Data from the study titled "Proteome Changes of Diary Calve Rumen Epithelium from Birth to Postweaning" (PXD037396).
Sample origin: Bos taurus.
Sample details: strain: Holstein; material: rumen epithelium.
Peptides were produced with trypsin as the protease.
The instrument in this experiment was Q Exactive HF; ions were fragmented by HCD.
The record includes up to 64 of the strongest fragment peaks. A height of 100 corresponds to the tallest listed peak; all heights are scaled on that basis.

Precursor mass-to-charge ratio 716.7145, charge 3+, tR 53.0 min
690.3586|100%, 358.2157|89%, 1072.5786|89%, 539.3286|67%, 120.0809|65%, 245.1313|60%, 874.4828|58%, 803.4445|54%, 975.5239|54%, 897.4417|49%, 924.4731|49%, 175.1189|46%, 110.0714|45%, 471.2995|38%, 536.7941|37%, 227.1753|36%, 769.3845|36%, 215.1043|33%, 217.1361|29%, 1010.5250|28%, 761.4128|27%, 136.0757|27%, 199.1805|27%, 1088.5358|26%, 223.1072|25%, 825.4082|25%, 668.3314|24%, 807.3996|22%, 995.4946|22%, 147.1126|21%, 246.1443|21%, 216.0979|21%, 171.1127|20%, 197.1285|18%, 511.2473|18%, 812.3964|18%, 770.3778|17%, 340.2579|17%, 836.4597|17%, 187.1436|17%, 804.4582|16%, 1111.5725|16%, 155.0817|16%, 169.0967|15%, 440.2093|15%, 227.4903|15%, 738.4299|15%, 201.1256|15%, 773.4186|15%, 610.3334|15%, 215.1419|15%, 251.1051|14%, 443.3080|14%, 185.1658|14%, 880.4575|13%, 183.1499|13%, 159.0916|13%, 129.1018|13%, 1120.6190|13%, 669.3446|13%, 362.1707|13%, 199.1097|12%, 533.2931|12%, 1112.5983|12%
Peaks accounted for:
y1 +R	175.1189
y6	668.3314
y7 +T	769.3845
y8 +Q	897.4417
y9 +I	1010.5250
y10 +T	1111.5725
b8	825.4082
b9 +V	924.4731
b8-H2O	807.3996
H immonium	110.0714
Y immonium	136.0757
Rank 1: Q(deam)HTSLGSLVLTIQTSYVGSR 80%